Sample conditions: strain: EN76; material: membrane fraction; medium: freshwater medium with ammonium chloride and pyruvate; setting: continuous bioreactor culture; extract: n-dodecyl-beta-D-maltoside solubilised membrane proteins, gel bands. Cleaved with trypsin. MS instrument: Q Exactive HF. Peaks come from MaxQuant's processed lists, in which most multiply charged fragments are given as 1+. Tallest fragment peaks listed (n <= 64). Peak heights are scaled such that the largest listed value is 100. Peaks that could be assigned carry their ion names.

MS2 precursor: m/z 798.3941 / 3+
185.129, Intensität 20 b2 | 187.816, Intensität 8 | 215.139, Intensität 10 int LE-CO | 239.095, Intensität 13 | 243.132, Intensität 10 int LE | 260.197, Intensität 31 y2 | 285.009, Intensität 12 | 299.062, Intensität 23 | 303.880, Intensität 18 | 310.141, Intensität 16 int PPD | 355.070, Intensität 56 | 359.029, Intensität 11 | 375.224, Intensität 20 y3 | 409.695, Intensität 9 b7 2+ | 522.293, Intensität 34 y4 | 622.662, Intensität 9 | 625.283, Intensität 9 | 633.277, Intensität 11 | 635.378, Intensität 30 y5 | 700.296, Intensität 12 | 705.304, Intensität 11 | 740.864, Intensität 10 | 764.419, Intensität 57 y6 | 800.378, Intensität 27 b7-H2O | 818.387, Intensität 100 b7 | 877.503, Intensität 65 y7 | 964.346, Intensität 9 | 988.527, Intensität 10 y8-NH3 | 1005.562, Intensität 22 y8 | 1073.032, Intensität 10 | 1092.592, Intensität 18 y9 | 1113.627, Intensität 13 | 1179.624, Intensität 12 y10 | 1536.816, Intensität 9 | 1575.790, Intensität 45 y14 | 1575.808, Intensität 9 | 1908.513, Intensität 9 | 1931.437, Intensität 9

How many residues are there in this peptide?
21 residues.

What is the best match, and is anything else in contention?
IAFTHTM[+15.9949]PPDSSSQLEIFDLK
Certainty: almost certain

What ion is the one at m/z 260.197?
The peak at m/z 260.197 belongs to y2, i.e. the last 2 residues (LK), charge 1+.

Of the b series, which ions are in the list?
b2 and b7.